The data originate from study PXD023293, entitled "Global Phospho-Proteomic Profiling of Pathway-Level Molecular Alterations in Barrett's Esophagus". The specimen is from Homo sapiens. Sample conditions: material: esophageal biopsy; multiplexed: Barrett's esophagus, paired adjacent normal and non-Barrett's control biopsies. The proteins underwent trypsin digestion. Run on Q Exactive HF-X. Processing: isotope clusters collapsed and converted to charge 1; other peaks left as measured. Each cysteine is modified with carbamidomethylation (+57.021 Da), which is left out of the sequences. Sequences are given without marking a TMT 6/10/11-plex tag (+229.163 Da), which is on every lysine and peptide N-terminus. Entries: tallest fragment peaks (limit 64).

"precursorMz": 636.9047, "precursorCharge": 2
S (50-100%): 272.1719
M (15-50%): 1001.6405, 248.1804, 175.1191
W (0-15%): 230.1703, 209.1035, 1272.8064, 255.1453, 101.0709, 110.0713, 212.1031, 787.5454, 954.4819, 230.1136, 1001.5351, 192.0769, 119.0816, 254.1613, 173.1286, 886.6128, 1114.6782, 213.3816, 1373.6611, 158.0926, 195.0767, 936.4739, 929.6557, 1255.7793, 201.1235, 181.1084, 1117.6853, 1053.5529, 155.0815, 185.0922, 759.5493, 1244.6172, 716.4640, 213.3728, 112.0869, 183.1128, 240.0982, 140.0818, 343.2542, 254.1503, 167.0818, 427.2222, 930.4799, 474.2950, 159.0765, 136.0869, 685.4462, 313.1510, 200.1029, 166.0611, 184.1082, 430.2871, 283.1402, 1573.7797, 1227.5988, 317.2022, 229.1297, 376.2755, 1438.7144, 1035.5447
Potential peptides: {"SLKVDPR": "98%"}
Chemical formula: C51[13C]8H103N13[15N]2O15; Monoisotopic mass: 1271.7967 Da; Backbone bonds with an ion: 6 of 6; Source protein: Hsp90 co-chaperone Cdc37 (CDC37, Q16543); Taxon: Homo sapiens; Order not fixed by the main ion series: none
Assignments:
- imm(R-NH3), 112.0869
- y1-NH3, 158.0926
- y1, 175.1191
- whole tag, 230.1703
- y2-H2O, 254.1613
- y2-NH3, 255.1453
- y2, 272.1719
- b1, 317.2022
- b2, 430.2871
- int LKVD, 685.4462
- a3, 759.5493
- b3, 787.5454
- b4, 886.6128
- b5, 1001.6405
- parent, 1272.8064